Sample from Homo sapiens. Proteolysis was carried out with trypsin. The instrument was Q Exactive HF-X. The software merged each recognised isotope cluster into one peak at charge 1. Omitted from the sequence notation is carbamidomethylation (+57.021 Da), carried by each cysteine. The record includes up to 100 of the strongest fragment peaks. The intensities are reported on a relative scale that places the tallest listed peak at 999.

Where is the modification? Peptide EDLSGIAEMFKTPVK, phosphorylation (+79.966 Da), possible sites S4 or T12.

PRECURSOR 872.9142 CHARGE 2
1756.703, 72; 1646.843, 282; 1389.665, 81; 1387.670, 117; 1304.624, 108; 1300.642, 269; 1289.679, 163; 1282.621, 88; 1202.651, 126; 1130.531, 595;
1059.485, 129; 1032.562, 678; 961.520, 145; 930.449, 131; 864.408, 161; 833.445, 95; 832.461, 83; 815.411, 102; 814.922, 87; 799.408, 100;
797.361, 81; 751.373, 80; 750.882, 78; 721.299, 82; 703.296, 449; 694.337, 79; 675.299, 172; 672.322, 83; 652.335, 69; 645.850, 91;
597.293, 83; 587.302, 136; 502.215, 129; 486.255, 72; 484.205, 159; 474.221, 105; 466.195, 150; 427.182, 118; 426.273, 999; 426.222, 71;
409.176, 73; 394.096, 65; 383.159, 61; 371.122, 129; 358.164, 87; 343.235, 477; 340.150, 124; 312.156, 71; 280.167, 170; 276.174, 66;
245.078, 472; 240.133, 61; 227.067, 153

The signal assigned to y7 at 930.449, y9 at 1130.531 and y11 at 1300.642 is compatible with T12 and not with S4. EDLSGIAEMFKT[Phospho]PVK, with T12 as the site.

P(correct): 99%
Interpreted peaks: 426.27 is y4-H3PO4; 1032.56 is y9-H3PO4; 1130.53 is y9; 343.24 is y3; 245.08 is b2; 1300.64 is y11; 1289.68 is y12-H3PO4; 864.41 is p-NH3^2; 484.21 is b5-H2O; 227.07 is b2-H2O; 961.52 is y8-H3PO4; 930.45 is y7; 502.22 is b5; 1059.49 is y8; 1202.65 is y11-H3PO4; 340.15 is b3-H2O; 427.18 is b4-H2O; 1387.67 is y12; 1304.62 is b12-H3PO4; 474.22 is a5; 799.41 is y6; 1282.62 is y11-H2O; 358.16 is b3; 832.46 is y7-H3PO4; 597.29 is b6-H2O; 797.36 is b8-H2O; 694.34 is y12^2; 750.88 is y13^2; 652.34 is y5